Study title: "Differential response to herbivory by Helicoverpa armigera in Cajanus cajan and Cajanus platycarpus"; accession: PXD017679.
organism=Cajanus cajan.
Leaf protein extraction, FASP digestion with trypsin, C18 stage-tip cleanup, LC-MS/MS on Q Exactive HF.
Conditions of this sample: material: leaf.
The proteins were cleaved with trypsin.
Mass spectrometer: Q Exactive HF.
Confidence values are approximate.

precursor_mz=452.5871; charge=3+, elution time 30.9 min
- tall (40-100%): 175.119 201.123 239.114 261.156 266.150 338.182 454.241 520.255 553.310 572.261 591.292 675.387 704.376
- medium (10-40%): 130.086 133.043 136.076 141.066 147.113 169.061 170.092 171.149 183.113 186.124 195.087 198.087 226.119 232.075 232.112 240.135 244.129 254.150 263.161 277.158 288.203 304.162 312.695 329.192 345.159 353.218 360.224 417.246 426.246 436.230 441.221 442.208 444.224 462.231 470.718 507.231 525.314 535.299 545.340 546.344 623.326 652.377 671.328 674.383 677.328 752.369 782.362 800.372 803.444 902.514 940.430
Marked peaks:
130.09  y1-NH3
133.04  imm. C(cam)
147.11  y1
244.13  y2-NH3
261.16  y2
277.16  b5²⁺
338.18  internal THV
345.16  internal LAC(+57.02)
360.22  y3
426.25  a4
436.23  b4-H2O
454.24  b4
520.26  y4
525.31  a5
535.30  b5-H2O
553.31  b5
591.29  y5
652.38  b6
704.38  y6
803.44  y7
902.51  y8
Ranking: {"SKTHVVLAC(+57.02)VNK": "almost certain"}
Elemental formula: C58H102N18O17S
Calculated mass: 1354.7391 Da
Mass error: +0.3 ppm
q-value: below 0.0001
Neutral mass: 1354.739 Da
Order not shown by the fragments: S1-H4